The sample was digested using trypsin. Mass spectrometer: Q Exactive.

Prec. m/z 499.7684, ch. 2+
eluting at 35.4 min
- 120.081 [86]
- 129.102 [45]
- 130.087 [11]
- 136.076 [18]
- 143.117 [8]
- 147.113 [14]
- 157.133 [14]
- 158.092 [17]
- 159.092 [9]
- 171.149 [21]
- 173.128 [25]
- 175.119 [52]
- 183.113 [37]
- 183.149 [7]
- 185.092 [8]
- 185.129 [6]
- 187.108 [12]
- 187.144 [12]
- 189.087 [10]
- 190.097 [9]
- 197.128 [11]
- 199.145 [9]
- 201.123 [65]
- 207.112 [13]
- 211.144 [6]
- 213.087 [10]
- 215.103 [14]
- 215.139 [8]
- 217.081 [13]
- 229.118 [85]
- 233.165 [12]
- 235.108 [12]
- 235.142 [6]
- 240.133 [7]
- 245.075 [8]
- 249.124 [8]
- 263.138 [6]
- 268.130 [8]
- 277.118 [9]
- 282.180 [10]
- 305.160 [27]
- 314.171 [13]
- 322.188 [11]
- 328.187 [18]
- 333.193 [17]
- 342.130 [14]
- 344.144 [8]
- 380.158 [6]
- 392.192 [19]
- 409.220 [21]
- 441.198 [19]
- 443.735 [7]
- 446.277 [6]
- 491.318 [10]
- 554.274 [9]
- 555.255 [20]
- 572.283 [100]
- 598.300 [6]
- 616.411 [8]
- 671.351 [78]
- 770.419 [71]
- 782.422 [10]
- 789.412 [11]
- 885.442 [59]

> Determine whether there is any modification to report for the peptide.
No, there is none to report.

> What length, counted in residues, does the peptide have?
The peptide is 8 residues long.

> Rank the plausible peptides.
* IDVVYSFR, very strong

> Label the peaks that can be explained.
| m/z | ion |
|---|---|
| 175.12 | y1+ |
| 322.19 | y2+ |
| 409.22 | y3+ |
| 572.28 | y4+ |
| 671.35 | y5+ |
| 770.42 | y6+ |
| 885.44 | y7+ |
| 229.12 | b2+ |
| 328.19 | b3+ |
| 158.09 | y1-NH3+ |
| 305.16 | y2-NH3+ |
| 392.19 | y3-NH3+ |
| 554.27 | y4-H2O+ |
| 555.26 | y4-NH3+ |
| 201.12 | a2+ |
| 171.15 | internal VV-CO |
| 187.11 | internal DV-CO |
| 199.15 | internal VV |
| 207.11 | internal SF-CO |
| 215.10 | internal DV |
| 235.11 | internal SF |
| 235.14 | internal VY-CO |
| 263.14 | internal VY |
| 314.17 | internal DVV |
| 120.08 | Imm-F |
| 136.08 | Imm-Y |

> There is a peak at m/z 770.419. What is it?
The ion y6+ gives the peak at m/z 770.419; it corresponds to the last 6 residues (VVYSFR), charge 1+.

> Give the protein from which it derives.
Translationally-controlled tumor protein homolog (D0MQ50, Alternaria alternata), residues 65 to 72 (not unique: other genes encoding it, 1).

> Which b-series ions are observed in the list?
b2 and b3.

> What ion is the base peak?
The peak at m/z 572.283 comes from y4+, that is, the last 4 residues (YSFR), charge 1+.